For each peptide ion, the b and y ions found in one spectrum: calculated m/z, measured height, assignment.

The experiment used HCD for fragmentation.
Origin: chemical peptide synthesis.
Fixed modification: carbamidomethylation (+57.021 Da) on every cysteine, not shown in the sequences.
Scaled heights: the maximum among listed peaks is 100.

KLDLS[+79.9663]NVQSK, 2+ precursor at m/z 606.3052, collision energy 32
1083.51,23 [y9]
970.42,25 [y8]
850.41,11 [b7]
742.31,14 [y6]
575.31,25 [y5]
470.30,14 [b4]
461.27,11 [y4]
362.20,41 [y3]
357.21,34 [b3]
242.19,23 [b2]
234.14,100 [y2]
147.11,59 [y1]

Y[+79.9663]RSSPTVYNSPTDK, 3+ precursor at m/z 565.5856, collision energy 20
1034.43,6 [b8]
1024.49,2 [y9]
923.45,16 [y8]
871.37,53 [b7]
824.38,100 [y7]
772.30,47 [b6]
661.32,70 [y6]
618.26,13 [b10^2+]
574.74,9 [b9^2+]
574.20,8 [b4]
561.28,8 [y10^2+]
547.27,36 [y5]
517.72,31 [b8^2+]
487.17,1 [b3]
462.23,12 [y8^2+]
460.24,15 [y4]
436.19,36 [b7^2+]
412.69,52 [y7^2+]
386.65,20 [b6^2+]
336.13,5 [b5^2+]
331.16,2 [y6^2+]
262.14,1 [y2]
147.11,2 [y1]

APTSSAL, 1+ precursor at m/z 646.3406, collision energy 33
575.30,89 [y6]
515.25,58 [b6]
444.21,76 [b5]
377.20,16 [y4]
357.18,63 [b4]
270.14,100 [b3]
203.14,27 [y2]
169.10,94 [b2]

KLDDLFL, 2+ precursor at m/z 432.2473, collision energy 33
732.39,15 [b6]
585.32,60 [b5]
472.24,48 [b4]
357.21,30 [b3]
279.17,23 [y2]
242.19,4 [b2]
132.10,100 [y1]

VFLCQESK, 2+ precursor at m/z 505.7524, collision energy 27
911.43,30 [y7]
764.36,100 [y6]
651.28,38 [y5]
491.25,7 [y4]
456.22,11 [y7^2+]
382.68,9 [y6^2+]
363.19,3 [y3]
360.23,2 [b3]
247.14,35 [b2]
234.14,6 [y2]
147.11,2 [y1]

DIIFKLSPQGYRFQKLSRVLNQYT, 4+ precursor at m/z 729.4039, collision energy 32
1213.67,2 [y20^2+]
1149.62,5 [y19^2+]
1093.60,8 [y9]
1093.08,5 [y18^2+]
1049.56,7 [y17^2+]
1011.56,2 [b17^2+]
1001.04,2 [y16^2+]
980.52,2 [y8]
937.01,5 [y15^2+]
933.86,1 [y23^3+]
932.52,11 [b23^3+]
911.50,2 [b15^2+]
908.50,13 [y14^2+]
896.17,3 [y22^3+]
878.16,77 [b22^3+]
858.47,6 [y21^3+]
847.46,5 [b14^2+]
835.48,39 [b21^3+]
817.48,8 [b7]
809.45,7 [y20^3+]
797.46,11 [b20^3+]
783.43,2 [b13^2+]
759.77,10 [b19^3+]
730.45,11 [b6]
726.74,2 [b18^3+]
709.89,2 [b12^2+]
674.71,2 [b17^3+]
645.70,5 [b16^3+]
617.37,3 [b5]
606.00,5 [y14^3+]
489.27,10 [b4]
411.19,1 [y3]
342.20,62 [b3]
283.13,39 [y2]
229.12,100 [b2]
120.07,75 [y1]

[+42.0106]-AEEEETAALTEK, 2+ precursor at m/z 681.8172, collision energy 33
1120.54,16 [y10]
991.49,48 [y9]
862.45,61 [y8]
733.41,77 [y7]
731.27,6 [b6]
632.36,55 [y6]
630.23,7 [b5]
561.32,68 [y5]
501.18,28 [b4]
490.29,60 [y4]
377.20,100 [y3]
372.14,49 [b3]
276.16,26 [y2]
243.10,74 [b2]
147.11,30 [y1]

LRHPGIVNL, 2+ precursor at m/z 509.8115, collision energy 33
905.53,5 [y8]
887.52,18 [b8]
773.48,67 [b7]
749.43,2 [y7]
674.41,100 [b6]
612.37,15 [y6]
561.33,56 [b5]
504.30,3 [b4]
453.27,7 [y8^2+]
444.26,45 [b8^2+]
407.25,65 [b3]
387.24,41 [b7^2+]
345.21,7 [y3]
337.71,72 [b6^2+]
281.17,62 [b5^2+]
270.19,23 [b2]
246.14,40 [y2]
132.10,10 [y1]

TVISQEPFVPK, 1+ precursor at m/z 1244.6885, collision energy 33
1044.57,5 [y9]
1001.53,21 [b9]
931.49,11 [y8]
902.46,21 [b8]
844.46,3 [y7]
755.39,11 [b7]
716.40,10 [y6]
658.34,61 [b6]
587.36,100 [y5]
529.30,14 [b5]
490.30,2 [y4]
401.24,11 [b4]
343.23,11 [y3]
314.21,22 [b3]
244.17,69 [y2]
201.12,33 [b2]
147.11,3 [y1]

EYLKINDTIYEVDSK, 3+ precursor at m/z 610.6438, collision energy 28
1296.63,1 [y11]
1090.58,3 [b9]
977.49,10 [b8]
954.48,2 [y8]
876.45,3 [b7]
853.43,16 [y7]
769.41,7 [y13^2+]
761.42,1 [b6]
740.35,100 [y6]
712.87,4 [y12^2+]
647.38,2 [b5]
577.28,28 [y5]
489.25,2 [b8^2+]
448.24,19 [y4]
427.22,2 [y7^2+]
406.20,2 [b3]
370.68,16 [y6^2+]
349.17,11 [y3]
293.11,13 [b2]
234.14,19 [y2]
147.11,3 [y1]

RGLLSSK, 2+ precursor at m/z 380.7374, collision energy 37
614.36,18 [b6]
604.37,2 [y6]
527.33,42 [b5]
440.30,72 [b4]
327.21,100 [b3]
321.18,16 [y3]
234.14,74 [y2]
214.13,11 [b2]
147.11,93 [y1]

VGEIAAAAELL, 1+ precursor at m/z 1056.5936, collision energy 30
925.50,10 [b10]
812.41,80 [b9]
683.37,76 [b8]
612.34,100 [b7]
587.34,5 [y6]
541.30,83 [b6]
470.26,52 [b5]
445.27,3 [y4]
399.22,27 [b4]
374.23,5 [y3]
286.14,67 [b3]
245.19,10 [y2]
157.10,7 [b2]
132.10,4 [y1]

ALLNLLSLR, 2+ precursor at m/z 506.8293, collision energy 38
941.61,2 [y8]
828.53,74 [y7]
715.45,97 [y6]
601.40,47 [y5]
525.34,2 [b5]
488.32,75 [y4]
412.26,7 [b4]
375.24,63 [y3]
298.21,12 [b3]
288.20,11 [y2]
185.13,100 [b2]
175.12,43 [y1]

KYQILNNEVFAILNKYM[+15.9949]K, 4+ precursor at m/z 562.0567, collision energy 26
1143.62,5 [y9]
1003.52,8 [b8]
996.55,4 [y8]
925.52,4 [y7]
874.48,5 [b7]
856.96,7 [y14^2+]
812.43,8 [y6]
760.44,16 [b6]
743.39,100 [y12^2+]
699.35,5 [y5]
686.37,27 [y11^2+]
621.85,32 [y10^2+]
572.32,62 [y9^2+]
502.26,9 [b8^2+]
498.78,8 [y8^2+]
495.93,4 [y12^3+]
463.26,5 [y7^2+]
457.21,2 [y3]
437.74,4 [b7^2+]
406.72,2 [y6^2+]
381.88,2 [y9^3+]
380.72,5 [b6^2+]
294.15,1 [y2]
147.11,2 [y1]